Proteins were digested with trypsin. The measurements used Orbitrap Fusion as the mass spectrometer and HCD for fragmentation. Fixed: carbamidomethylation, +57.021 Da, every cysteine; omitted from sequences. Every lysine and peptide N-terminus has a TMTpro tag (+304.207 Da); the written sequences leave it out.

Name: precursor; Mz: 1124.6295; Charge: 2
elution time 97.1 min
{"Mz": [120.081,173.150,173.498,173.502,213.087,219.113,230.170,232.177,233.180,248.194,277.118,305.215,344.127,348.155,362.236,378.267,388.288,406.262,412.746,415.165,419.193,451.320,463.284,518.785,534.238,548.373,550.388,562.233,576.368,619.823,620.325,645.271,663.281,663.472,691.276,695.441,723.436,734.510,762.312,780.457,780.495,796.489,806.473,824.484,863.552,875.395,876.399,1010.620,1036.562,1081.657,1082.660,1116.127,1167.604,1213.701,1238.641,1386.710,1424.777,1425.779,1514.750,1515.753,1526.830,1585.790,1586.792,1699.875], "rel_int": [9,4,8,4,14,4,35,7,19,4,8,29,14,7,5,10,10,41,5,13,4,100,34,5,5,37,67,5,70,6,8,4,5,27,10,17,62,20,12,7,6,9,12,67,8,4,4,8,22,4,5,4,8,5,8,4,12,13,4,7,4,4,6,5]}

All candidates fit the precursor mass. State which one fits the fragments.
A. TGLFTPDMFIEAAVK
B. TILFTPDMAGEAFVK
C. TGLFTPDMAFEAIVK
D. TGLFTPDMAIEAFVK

The answer is C.

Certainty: 99%
Fragment matches: y1 451.320, y2 550.388, y3 663.472, y4 734.510, y5 863.552, y6 1010.620, y7 1081.657, y10 1424.777, b1 406.262, b2 463.284, b3 576.368, b4 723.436, b5 824.484, b7 1036.562, b8 1167.604, b9 1238.641, b11 1514.750, b12 1585.790, b5-18 806.473, a1 378.267, a3 548.373, a4 695.441, a5 796.489, precursor-17^2 1116.127, internal PD 213.087, internal AF 219.113, internal FE 277.118, internal PDM 344.127, internal AFE 348.155, internal PDMA 415.165, internal AFEA 419.193, internal PDMAF 562.233, internal PDMAFE 691.276, immonium F 120.081, intact tag 305.215, y7 isotope 1082.660, y10 isotope 1425.779, b11 isotope 1515.753, b12 isotope 1586.792